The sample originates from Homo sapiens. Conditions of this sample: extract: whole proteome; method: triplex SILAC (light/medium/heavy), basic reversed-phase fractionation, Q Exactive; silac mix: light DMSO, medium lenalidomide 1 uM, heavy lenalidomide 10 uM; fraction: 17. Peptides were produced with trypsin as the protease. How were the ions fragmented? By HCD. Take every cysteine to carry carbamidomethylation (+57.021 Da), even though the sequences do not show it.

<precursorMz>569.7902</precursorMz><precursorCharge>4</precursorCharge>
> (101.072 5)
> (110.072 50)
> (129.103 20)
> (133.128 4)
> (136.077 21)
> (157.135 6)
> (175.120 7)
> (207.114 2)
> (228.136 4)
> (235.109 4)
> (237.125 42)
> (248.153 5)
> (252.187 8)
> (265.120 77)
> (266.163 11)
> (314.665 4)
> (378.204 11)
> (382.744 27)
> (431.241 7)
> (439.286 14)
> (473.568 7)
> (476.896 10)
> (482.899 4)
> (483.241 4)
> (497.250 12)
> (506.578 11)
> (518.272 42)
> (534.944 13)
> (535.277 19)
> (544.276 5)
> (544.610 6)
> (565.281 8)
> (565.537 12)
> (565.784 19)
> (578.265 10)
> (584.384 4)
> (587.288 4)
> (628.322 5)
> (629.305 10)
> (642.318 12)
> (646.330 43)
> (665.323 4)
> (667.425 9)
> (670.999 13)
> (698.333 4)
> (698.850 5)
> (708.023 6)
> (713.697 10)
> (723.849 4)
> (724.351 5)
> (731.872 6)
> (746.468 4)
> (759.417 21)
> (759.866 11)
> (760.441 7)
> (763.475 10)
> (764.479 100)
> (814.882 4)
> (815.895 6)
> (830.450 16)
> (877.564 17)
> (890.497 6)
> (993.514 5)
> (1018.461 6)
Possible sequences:
- HKISREECDKYALQSQQR, 0.99
Mods: only the fixed ones; Elemental formula: C94H154N32O32S; Calculated mass: 2275.1128 Da; Precursor error: +8.3 ppm; Measured neutral mass: 2275.132 Da; Order not shown by the fragments: I3-E7, C8-D9
Annotated peaks:
> (101.072 5) [imm Q]
> (110.072 50) [imm H]
> (129.103 20) [unassigned]
> (133.128 4) [unassigned]
> (136.077 21) [imm Y]
> (157.135 6) [unassigned]
> (175.120 7) [y1]
> (207.114 2) [internal YA-28]
> (228.136 4) [unassigned]
> (235.109 4) [internal YA]
> (237.125 42) [unassigned]
> (248.153 5) [b2-18]
> (252.187 8) [unassigned]
> (265.120 77) [unassigned]
> (266.163 11) [b2]
> (314.665 4) [y5-18(2+)]
> (378.204 11) [unassigned]
> (382.744 27) [unassigned]
> (431.241 7) [y3]
> (439.286 14) [unassigned]
> (473.568 7) [unassigned]
> (476.896 10) [unassigned]
> (482.899 4) [b11(3+)]
> (483.241 4) [unassigned]
> (497.250 12) [unassigned]
> (506.578 11) [b12(3+)]
> (518.272 42) [y4]
> (534.944 13) [unassigned]
> (535.277 19) [unassigned]
> (544.276 5) [b13(3+)]
> (544.610 6) [b13(3+)+i]
> (565.281 8) [prec-18(4+)]
> (565.537 12) [prec-17(4+)]
> (565.784 19) [prec-17(4+)+i]
> (578.265 10) [b9(2+)]
> (584.384 4) [unassigned]
> (587.288 4) [unassigned]
> (628.322 5) [y5-18]
> (629.305 10) [y5-17]
> (642.318 12) [b10(2+)]
> (646.330 43) [y5]
> (665.323 4) [unassigned]
> (667.425 9) [unassigned]
> (670.999 13) [y16(3+)]
> (698.333 4) [unassigned]
> (698.850 5) [y11(2+)]
> (708.023 6) [unassigned]
> (713.697 10) [y17(3+)]
> (723.849 4) [b11(2+)]
> (724.351 5) [b11(2+)+i]
> (731.872 6) [unassigned]
> (746.468 4) [unassigned]
> (759.417 21) [y6]
> (759.866 11) [unassigned]
> (760.441 7) [unassigned]
> (763.475 10) [unassigned]
> (764.479 100) [unassigned]
> (814.882 4) [unassigned]
> (815.895 6) [unassigned]
> (830.450 16) [y7]
> (877.564 17) [unassigned]
> (890.497 6) [unassigned]
> (993.514 5) [y8]
> (1018.461 6) [unassigned]